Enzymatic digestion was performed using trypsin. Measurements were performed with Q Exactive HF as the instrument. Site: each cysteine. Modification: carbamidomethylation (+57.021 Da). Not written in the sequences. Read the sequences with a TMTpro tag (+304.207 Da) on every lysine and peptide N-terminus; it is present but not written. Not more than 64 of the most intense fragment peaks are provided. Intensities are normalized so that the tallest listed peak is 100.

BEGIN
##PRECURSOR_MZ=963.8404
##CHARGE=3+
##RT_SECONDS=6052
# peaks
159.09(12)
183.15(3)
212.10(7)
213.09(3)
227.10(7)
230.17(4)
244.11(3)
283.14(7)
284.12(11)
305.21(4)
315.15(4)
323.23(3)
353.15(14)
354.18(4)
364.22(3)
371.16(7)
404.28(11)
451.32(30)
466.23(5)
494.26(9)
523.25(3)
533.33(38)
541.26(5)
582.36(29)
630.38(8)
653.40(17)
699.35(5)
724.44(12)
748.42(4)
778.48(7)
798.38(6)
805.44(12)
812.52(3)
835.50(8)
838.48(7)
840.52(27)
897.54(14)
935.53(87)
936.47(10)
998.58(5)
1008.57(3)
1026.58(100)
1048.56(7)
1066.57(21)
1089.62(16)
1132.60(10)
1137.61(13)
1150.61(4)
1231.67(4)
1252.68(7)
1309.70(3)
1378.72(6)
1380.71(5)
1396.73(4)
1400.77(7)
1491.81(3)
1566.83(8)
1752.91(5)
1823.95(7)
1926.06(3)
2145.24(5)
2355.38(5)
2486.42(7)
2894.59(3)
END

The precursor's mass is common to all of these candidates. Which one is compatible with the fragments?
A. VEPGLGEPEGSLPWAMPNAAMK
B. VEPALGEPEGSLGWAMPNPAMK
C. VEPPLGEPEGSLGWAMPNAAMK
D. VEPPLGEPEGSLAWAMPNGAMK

Answer: C

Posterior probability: 99%
Explained peaks:
b7: 1026.58
y6: 935.53
b2: 533.33
y1: 451.32
y2: 582.36
b5: 840.52
y7: 1066.57
y3: 653.40
b6: 897.54
y8: 1137.61
immonium W: 159.09
y4: 724.44
internal GEP: 284.12
b1: 404.28
internal PPLGE: 494.26
b13: 1566.83
b3: 630.38
b15: 1823.95
internal PNA: 283.14
b9: 1252.68
internal EP: 227.10
internal PEGS: 371.16
internal PN: 212.10
y5: 838.48
b11-H2O: 1378.72
a7: 998.58
b14: 1752.91
y10: 1380.71
internal PEGSLG: 541.26
cleaved tag: 305.21
internal GWA: 315.15
internal PNAA: 354.18
b11: 1396.73
a5: 812.52
b12-H2O: 1491.81
b10: 1309.70
internal GW: 244.11
b7-H2O: 1008.57
Probable co-eluting peptide: TNLDGMITVQLPDVPANENIK, 3+, precursor 964.20. Ions: b4 748.42, b5 805.44, b6 936.47, y7 1089.62, b8 1150.61, y10 1400.77